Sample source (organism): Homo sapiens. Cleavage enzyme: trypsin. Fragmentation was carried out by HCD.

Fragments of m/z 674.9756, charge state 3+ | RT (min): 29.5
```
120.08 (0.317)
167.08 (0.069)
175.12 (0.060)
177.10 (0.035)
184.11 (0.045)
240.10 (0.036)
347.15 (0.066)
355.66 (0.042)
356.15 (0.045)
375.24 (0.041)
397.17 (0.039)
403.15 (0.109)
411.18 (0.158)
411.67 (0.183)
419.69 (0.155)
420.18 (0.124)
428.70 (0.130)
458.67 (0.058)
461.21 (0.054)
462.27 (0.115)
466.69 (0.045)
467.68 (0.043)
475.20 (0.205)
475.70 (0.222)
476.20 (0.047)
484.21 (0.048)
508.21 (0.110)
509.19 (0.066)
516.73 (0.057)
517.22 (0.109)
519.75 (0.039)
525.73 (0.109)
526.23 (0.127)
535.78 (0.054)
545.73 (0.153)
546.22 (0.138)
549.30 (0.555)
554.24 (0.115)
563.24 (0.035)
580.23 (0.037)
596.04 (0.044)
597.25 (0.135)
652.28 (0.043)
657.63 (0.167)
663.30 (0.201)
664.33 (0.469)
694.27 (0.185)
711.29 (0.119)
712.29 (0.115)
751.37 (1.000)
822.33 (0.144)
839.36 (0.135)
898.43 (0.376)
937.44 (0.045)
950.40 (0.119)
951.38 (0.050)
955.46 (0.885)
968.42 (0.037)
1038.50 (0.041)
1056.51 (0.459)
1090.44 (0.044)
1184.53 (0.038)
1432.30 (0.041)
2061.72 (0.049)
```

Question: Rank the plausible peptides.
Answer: QMEHANQQTGFSDSSSLR, probability 99%

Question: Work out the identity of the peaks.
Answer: 120.08 (imm. F); 175.12 (y1); 347.15 (b6-H2O 2+); 356.15 (b6 2+); 375.24 (y3); 411.18 (b7-H2O 2+); 411.67 (b7-NH3 2+); 420.18 (b7 2+); 462.27 (y4); 475.20 (b8-H2O 2+); 475.70 (b8-NH3 2+); 484.21 (b8 2+); 508.21 (b4-H2O); 509.19 (b4-NH3); 519.75 (y10-H2O 2+); 525.73 (b9-H2O 2+); 526.23 (b9-NH3 2+); 549.30 (y5); 554.24 (b10-H2O 2+); 580.23 (b5-NH3); 597.25 (b5); 664.33 (y6); 694.27 (b6-NH3); 711.29 (b6); 751.37 (y7); 822.33 (b7-NH3); 839.36 (b7); 898.43 (y8); 937.44 (y9-H2O); 950.40 (b8-NH3); 955.46 (y9); 1038.50 (y10-H2O); 1056.51 (y10)

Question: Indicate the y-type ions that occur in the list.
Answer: y1, y3, y4, y5, y6, y7, y8, y9 and y10.

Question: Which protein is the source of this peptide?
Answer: G protein pathway suppressor 2 (GPS2, Q13227), residues 255 to 272.

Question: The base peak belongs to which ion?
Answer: The identity of the m/z 751.37 peak is y7: the last 7 residues (SDSSSLR), charge 1+.

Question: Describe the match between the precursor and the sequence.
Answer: The theoretical value, m/z 674.9693, yields a relative error of +9.3 ppm.